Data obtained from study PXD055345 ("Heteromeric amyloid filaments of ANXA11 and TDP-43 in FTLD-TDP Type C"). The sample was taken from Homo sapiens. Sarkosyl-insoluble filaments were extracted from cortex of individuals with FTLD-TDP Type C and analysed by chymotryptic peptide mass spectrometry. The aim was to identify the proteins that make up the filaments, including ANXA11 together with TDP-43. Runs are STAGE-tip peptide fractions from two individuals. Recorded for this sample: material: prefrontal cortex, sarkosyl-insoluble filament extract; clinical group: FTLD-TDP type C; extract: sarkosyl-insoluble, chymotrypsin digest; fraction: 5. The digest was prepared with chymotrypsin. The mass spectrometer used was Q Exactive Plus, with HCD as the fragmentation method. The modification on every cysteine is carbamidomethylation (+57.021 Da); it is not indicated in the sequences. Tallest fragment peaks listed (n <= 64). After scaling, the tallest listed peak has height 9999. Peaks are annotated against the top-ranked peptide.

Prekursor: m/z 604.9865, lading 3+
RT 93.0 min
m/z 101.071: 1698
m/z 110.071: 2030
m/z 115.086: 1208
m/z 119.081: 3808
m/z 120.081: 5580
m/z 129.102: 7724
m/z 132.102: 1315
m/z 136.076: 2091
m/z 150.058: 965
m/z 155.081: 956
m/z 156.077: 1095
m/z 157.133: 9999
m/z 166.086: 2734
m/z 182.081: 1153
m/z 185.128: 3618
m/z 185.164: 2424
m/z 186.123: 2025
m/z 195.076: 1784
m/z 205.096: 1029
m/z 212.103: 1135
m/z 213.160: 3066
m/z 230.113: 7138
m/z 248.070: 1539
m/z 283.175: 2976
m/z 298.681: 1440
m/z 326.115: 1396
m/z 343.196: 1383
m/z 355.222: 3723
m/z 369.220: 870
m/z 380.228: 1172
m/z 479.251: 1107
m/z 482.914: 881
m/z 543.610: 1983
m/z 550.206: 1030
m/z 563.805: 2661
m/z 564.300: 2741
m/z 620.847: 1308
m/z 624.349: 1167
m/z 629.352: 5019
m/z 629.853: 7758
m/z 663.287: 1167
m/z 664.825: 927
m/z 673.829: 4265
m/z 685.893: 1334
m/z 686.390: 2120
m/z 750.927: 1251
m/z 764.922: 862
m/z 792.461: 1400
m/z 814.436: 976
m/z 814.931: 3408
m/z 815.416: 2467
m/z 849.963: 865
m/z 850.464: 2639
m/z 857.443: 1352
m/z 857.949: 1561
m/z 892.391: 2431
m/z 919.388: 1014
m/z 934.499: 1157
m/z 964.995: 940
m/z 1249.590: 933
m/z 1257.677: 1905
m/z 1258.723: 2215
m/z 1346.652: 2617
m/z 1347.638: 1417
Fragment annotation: 101.07: Imm-Q, 110.07: Imm-H, 120.08: Imm-F, 157.13: a2, 166.09: y1, 185.13: b2, 283.18: int(PGK), 326.12: y2, 343.20: int(LTQ), 380.23: int(PGKP), 543.61: y14+++, 550.21: y4, 624.35: int(PGKPPF), 663.29: y5, 664.83: y11-H2O++, 673.83: y11++, 814.93: y14++, 815.42: b15-H2O++, 892.39: y7, 1249.59: y10, 1346.65: y11
Possible peptides:
* ALPGKPPFLTQLHSCF | 0.99
Theoretical neutral mass: 1811.9393 Da
Precursor error: -0.9 ppm
Backbone bonds with an ion: 8 of 15
Species: Homo sapiens
Observed mass: 1811.938 Da
Residues the ladder does not order: A1-L2, P3-K5, P7-L9, T10-Q11, H13-S14